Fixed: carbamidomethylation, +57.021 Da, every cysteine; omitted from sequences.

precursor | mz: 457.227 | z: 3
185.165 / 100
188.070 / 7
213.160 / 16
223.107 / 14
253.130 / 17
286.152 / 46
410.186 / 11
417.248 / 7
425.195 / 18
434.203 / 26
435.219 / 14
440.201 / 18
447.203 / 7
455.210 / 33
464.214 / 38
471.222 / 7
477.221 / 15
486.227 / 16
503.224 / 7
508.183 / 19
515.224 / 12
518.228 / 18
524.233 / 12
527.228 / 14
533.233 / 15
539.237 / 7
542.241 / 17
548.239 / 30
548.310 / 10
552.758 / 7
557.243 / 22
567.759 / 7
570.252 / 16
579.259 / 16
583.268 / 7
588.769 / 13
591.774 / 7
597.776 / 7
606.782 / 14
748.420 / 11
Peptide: no confident match
Measured neutral mass: 1368.659 Da

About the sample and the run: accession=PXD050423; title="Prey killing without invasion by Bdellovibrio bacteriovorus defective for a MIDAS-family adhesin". Proteomics of empty E. coli prey bdelloplasts left after predation by a Bdellovibrio bacteriovorus mutant lacking the MIDAS adhesin gene bd0875. The aim was to show that predator proteins secreted during failed invasion remain in the dead prey. A single enriched sample was analysed. Recorded for this sample: organism: Escherichia coli prey with Bdellovibrio bacteriovorus predator; strain: B. bacteriovorus HD100 Δbd0875 on E. coli S17-1; material: empty bdelloplasts enriched by Percoll gradient; genotype: predator deletion of bd0875 (MIDAS adhesin). Digestion: trypsin. Tandem mass spectra were obtained on Q Exactive by means of HCD fragmentation.